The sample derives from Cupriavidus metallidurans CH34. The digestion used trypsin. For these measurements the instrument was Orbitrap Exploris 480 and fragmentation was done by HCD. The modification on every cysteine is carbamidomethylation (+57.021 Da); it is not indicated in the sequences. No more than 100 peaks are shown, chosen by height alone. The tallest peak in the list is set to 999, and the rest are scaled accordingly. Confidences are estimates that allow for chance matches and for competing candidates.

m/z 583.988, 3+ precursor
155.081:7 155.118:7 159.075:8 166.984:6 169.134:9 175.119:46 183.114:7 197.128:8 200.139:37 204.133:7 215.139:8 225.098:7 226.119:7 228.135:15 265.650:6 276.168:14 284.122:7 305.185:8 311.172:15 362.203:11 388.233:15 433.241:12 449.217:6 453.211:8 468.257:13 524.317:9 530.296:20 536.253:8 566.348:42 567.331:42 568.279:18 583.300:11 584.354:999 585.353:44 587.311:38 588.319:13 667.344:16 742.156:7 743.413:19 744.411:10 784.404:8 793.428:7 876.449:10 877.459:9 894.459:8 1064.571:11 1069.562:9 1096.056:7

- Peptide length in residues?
  Its length is 18 residues.

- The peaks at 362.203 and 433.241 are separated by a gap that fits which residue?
  The gap equals 71.038 and corresponds to alanine (A), which has a residue mass of 71.037.

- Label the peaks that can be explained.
  200.139  a2
204.133  y2
226.119  internal-GPA
228.135  b2
265.650  y6++
305.185  y3
311.172  internal-GVGP
362.203  y4
433.241  y5
453.211  internal-LSHD
530.296  y6
587.311  y7
588.319  y7 13C
743.413  y9
744.411  y9 13C
793.428  b7
876.449  b8-H2O
877.459  b8-H2O 13C
894.459  b8
1064.571  b10

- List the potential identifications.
  NILSHDLTLGVGPAGTGK
Posterior probability: 99%
Alternatives: none found

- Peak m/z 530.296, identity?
  At m/z 530.296 the ion is y6, which denotes the last 6 residues (PAGTGK), charge 1+.